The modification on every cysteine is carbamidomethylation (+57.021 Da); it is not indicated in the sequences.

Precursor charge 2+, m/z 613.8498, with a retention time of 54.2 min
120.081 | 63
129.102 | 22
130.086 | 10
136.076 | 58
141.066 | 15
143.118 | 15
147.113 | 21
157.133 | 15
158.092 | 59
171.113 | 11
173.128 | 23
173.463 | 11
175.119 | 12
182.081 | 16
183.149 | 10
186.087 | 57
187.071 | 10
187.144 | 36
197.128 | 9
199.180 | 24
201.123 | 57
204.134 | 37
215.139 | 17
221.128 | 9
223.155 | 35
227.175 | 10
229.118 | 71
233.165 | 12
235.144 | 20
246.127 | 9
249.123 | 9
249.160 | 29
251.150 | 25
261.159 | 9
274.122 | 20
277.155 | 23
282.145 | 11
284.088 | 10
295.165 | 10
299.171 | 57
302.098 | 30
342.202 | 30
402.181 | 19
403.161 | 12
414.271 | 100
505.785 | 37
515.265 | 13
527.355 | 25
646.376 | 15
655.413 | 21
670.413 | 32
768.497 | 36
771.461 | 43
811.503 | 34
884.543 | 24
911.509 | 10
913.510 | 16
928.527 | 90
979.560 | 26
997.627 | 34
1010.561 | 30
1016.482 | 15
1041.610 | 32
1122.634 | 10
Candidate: NAICLQLPIGK (low); else NAICIQLPIGK (low)
Mass alone cannot separate the I and L versions.
Assignments (best match): y4 at 414.271, y8 at 928.527, a2 at 158.092, b2 at 186.087, b3 at 299.171, y2 at 204.134, y7 at 768.497, y9 at 1041.610, y5 at 527.355, y1-H2O at 129.102, y1 at 147.113, y6 at 655.413, internal-CLQ at 402.181, internal-ICLQ at 515.265, b3-NH3 at 282.145, y8-NH3 at 911.509, y1-NH3 at 130.086

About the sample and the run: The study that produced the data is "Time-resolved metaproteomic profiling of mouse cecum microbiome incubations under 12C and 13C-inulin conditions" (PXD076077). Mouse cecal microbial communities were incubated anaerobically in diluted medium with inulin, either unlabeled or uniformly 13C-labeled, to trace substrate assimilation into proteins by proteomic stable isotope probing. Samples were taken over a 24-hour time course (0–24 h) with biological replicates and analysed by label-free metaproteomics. Protein cleavage by trypsin. Peptides were fragmented with HCD and the spectra were recorded on Orbitrap Fusion.